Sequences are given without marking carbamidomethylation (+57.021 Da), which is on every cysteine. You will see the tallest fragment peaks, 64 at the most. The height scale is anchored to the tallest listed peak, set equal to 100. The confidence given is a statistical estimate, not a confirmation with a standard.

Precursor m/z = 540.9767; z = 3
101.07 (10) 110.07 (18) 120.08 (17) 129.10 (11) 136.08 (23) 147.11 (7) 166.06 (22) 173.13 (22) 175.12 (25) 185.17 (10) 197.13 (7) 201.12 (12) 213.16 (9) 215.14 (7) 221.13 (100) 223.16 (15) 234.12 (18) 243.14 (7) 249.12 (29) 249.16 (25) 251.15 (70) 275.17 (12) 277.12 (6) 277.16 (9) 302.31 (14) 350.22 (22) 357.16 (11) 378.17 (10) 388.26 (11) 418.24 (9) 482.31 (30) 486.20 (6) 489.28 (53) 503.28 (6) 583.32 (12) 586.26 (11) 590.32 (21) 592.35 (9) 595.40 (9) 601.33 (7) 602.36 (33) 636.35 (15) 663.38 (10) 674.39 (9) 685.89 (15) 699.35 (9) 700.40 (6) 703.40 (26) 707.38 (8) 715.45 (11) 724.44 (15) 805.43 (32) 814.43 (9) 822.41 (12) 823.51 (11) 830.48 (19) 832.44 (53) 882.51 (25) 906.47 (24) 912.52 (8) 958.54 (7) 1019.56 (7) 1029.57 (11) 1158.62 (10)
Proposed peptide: LHVLEAQDLIAKDR
ID confidence: very strong, 99%
Modifications: none
Matched intensity: 36%
Protein match: Extended synaptotagmin-1 (ESYT1, A0AAF6DMB5)
Protein positions: 664-677
Neutral mass: 1619.908 Da
Order not fixed by the main ion series: K12-D13
Marked peaks:
| m/z | ion |
|---|---|
| 101.07 | Imm-Q |
| 110.07 | Imm-H |
| 175.12 | y1 |
| 223.16 | a2 |
| 251.15 | b2 |
| 350.22 | b3 |
| 418.24 | y3 |
| 489.28 | y4 |
| 503.28 | y13^3+ |
| 592.35 | b5 |
| 602.36 | y5 |
| 636.35 | y11^2+ |
| 663.38 | b6 |
| 685.89 | y12^2+ |
| 715.45 | y6 |
| 830.48 | y7 |
| 906.47 | b8 |
| 958.54 | y8 |
| 1019.56 | b9 |
| 1029.57 | y9 |
| 1158.62 | y10 |

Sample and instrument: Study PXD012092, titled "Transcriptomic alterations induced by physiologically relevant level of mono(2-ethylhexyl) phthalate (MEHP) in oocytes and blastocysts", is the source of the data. The sample material stems from Bos taurus. The study tests whether a physiologically relevant residual level of MEHP (20 nM) during in vitro maturation of bovine oocytes alters the oocytes and the blastocysts derived from them. The oocytes were matured with or without MEHP for 22 h, and a feasibility proteomic comparison was made on pools of 200 mature oocytes per group (control and MEHP). Experimental condition: material: in vitro matured oocytes (pool of 200). The digest was prepared with trypsin. Spectra were acquired on Q Exactive.